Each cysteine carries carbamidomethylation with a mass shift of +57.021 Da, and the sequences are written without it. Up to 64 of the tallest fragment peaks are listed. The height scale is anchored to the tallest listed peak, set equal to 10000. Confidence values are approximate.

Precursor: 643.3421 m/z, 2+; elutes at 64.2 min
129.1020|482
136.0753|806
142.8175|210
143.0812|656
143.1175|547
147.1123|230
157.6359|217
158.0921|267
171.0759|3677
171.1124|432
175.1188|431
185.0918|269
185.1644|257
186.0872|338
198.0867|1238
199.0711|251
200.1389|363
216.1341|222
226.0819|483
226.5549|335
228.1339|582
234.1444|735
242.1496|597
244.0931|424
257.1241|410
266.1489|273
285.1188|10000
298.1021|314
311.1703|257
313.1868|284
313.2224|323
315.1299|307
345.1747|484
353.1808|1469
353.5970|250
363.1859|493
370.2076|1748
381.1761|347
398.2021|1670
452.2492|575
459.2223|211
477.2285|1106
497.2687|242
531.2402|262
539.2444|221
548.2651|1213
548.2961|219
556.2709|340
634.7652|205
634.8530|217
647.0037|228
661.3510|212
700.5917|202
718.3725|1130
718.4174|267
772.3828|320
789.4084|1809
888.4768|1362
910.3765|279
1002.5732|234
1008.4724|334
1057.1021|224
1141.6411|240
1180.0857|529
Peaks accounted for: 129.1020 (y(1)-H2O) | 143.0812 (a(2)) | 143.1175 (int. VA-CO) | 147.1123 (y(1)) | 158.0921 (int. AN-CO) | 171.0759 (b(2)) | 171.1124 (int. VA) | 186.0872 (int. AN) | 200.1389 (int. NI-CO) | 216.1341 (y(2)-H2O) | 226.0819 (int. NE-H2O) | 228.1339 (int. NI) | 234.1444 (y(2)) | 242.1496 (int. AGI) | 244.0931 (int. NE) | 257.1241 (a(3)) | 285.1188 (b(3)) | 313.1868 (int. AGIA) | 315.1299 (int. ANE) | 345.1747 (y(3)-H2O) | 363.1859 (y(3)) | 370.2076 (a(4)) | 381.1761 (b(4)-NH3) | 398.2021 (b(4)) | 459.2223 (y(4)-H2O) | 477.2285 (y(4)) | 497.2687 (b(5)) | 531.2402 (y(5)-NH3) | 548.2651 (y(5)) | 661.3510 (y(6)) | 718.3725 (y(7)) | 772.3828 (y(8)-NH3) | 789.4084 (y(8)) | 888.4768 (y(9))
Best hit: [+26.0157]-SGNIVAGIANESK
Certainty: 0.85
Error: +1.8 ppm
Matched intensity: 75%
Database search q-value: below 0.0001
Residues whose order the peaks leave open: S1-G2

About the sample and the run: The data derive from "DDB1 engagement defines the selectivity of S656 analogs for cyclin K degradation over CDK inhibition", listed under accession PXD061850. The sample is from Homo sapiens. The proteins were cleaved with trypsin. Instrument: Q Exactive HF, HCD.